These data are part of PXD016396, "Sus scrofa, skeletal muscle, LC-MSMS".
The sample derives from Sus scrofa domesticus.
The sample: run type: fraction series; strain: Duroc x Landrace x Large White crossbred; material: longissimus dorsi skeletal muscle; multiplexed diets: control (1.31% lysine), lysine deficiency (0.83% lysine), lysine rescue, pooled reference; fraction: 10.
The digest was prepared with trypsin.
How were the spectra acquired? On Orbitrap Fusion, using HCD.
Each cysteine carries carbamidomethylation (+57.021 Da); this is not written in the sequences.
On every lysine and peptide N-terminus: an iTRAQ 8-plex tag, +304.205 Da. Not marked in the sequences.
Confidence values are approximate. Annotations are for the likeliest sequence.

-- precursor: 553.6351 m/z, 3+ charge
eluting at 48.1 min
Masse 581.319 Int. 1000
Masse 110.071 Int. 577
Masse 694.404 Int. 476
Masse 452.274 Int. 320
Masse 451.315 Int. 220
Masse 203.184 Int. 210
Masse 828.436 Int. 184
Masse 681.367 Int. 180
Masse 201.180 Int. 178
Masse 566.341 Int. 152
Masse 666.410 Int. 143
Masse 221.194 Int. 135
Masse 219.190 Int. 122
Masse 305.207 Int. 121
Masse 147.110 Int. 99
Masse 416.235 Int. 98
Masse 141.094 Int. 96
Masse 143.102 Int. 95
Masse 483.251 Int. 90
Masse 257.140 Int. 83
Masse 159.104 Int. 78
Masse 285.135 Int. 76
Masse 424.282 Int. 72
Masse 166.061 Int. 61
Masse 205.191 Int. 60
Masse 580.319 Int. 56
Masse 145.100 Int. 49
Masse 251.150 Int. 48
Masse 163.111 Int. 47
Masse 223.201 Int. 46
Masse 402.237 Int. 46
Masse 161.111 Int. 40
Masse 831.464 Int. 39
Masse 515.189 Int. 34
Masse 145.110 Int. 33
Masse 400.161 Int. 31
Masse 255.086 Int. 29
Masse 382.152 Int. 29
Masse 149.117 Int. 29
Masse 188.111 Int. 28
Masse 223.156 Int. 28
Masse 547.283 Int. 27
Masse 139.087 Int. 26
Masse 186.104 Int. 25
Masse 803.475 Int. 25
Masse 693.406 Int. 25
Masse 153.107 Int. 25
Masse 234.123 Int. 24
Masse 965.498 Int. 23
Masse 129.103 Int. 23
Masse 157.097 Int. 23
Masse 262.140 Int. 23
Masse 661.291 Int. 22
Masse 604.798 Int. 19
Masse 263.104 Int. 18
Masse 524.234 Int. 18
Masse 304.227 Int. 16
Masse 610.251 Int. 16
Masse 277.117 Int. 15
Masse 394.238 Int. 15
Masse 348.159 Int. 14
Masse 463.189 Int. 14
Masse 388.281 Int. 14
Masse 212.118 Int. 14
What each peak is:
* 451.315 = y1
* 566.341 = y2
* 681.367 = y3
* 828.436 = y4
* 965.498 = y5
* 483.251 = y5²⁺
* 452.274 = b1
* 581.319 = b2
* 694.404 = b3
* 831.464 = b4
* 416.235 = b4²⁺
* 547.283 = b6²⁺
* 604.798 = b7²⁺
* 424.282 = a1
* 666.410 = a3
* 223.156 = int. IH-CO
* 251.150 = int. IH
* 257.140 = int. HF-CO
* 263.104 = int. FD
* 285.135 = int. HF
* 400.161 = int. HFD
* 515.189 = int. HFDD
* 110.071 = H immonium
Assignment: FEIHFDDK
Probability: 99%
PTMs: only the fixed ones
Elemental formula: C63[13C]14H115N17[15N]2O21
Error: -5.5 ppm
Explained intensity: 66%
Measured neutral mass: 1657.883 Da